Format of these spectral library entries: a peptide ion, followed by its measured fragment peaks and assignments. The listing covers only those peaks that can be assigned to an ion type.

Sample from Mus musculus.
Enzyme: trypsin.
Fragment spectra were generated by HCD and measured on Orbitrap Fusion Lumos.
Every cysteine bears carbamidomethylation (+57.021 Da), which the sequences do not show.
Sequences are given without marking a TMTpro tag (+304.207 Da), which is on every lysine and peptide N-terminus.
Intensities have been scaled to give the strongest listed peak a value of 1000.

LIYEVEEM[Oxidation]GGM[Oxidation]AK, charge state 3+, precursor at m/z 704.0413
1) peak(102.055, 147) [E immonium]
2) peak(136.076, 457) [Y immonium]
3) peak(262.085, 81) [int(M[Oxidation]GG)]
4) peak(305.214, 372) [cleaved tag]
5) peak(390.304, 59) [a1]
6) peak(418.298, 283) [b1]
7) peak(451.320, 1000) [y1]
8) peak(522.357, 435) [y2]
9) peak(531.382, 482) [b2]
10) peak(605.395, 79) [y3-64]
11) peak(662.419, 78) [y4-64]
12) peak(669.390, 57) [y3]
13) peak(694.447, 216) [b3]
14) peak(719.437, 163) [y5-64]
15) peak(726.412, 62) [y4]
16) peak(783.431, 160) [y5]
17) peak(795.488, 51) [a4]
18) peak(823.489, 800) [b4]
19) peak(922.557, 239) [b5]
20) peak(1051.597, 169) [b6]
21) peak(1180.638, 87) [b7]
Probability: 0.99

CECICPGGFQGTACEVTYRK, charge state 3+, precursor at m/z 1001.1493
1) peak(212.103, 292) [int(PGG)]
2) peak(305.215, 413) [cleaved tag]
3) peak(451.320, 300) [y1]
4) peak(465.247, 486) [b1]
5) peak(487.229, 147) [int(PGGFQ)]
6) peak(594.289, 440) [b2]
7) peak(726.325, 338) [a3]
8) peak(754.318, 1000) [b3]
9) peak(839.404, 243) [a4]
10) peak(854.509, 143) [y4-17]
11) peak(867.401, 735) [b4]
12) peak(871.535, 214) [y4]
13) peak(988.003, 272) [y15^2]
14) peak(988.503, 423) [y15^2 13C]
15) peak(999.442, 377) [a5]
16) peak(1027.432, 858) [b5]
17) peak(1068.024, 196) [y16^2]
18) peak(1259.677, 157) [y7]
19) peak(1330.709, 213) [y8]
20) peak(1488.783, 401) [y10]
Probability: 0.99

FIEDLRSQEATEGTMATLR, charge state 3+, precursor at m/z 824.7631
1) peak(102.055, 15) [E immonium]
2) peak(104.053, 35) [M immonium]
3) peak(112.087, 31) [R-17 immonium]
4) peak(120.081, 44) [F immonium]
5) peak(157.109, 17) [y1-18]
6) peak(158.092, 32) [y1-17]
7) peak(175.119, 270) [y1]
8) peak(187.145, 40) [int(TL-28)]
9) peak(197.128, 24) [int(TL-18)]
10) peak(215.139, 22) [int(TL)]
11) peak(216.098, 30) [int(SQ)]
12) peak(271.177, 39) [y2-17]
13) peak(288.121, 17) [int(TEG)]
14) peak(288.204, 25) [y2]
15) peak(305.215, 40) [cleaved tag]
16) peak(372.225, 25) [y3-17]
17) peak(389.252, 19) [y3]
18) peak(424.288, 20) [a1]
19) peak(452.285, 96) [b1]
20) peak(460.290, 20) [y4]
21) peak(539.818, 20) [b6^2]
22) peak(565.368, 54) [b2]
23) peak(694.410, 65) [b3]
24) peak(749.399, 154) [y7]
25) peak(797.921, 37) [b11^2]
26) peak(809.438, 394) [b4]
27) peak(819.092, 27) [precursor-17^3]
28) peak(832.427, 1000) [y15^2]
29) peak(862.448, 34) [b12^2]
30) peak(881.431, 33) [y16-17^2]
31) peak(889.936, 76) [y16^2]
32) peak(890.956, 47) [b13^2]
33) peak(932.476, 31) [b14-18^2]
34) peak(932.979, 51) [b14-18^2 13C]
35) peak(941.479, 42) [b14^2]
36) peak(979.491, 88) [y9]
37) peak(1042.513, 35) [b16^2]
38) peak(1043.019, 51) [b16^2 13C]
39) peak(1050.528, 160) [y10]
40) peak(1084.526, 50) [b17-17^2]
41) peak(1179.570, 41) [y11]
42) peak(1377.635, 31) [y13-17]
43) peak(1394.660, 91) [y13]
Probability: 0.99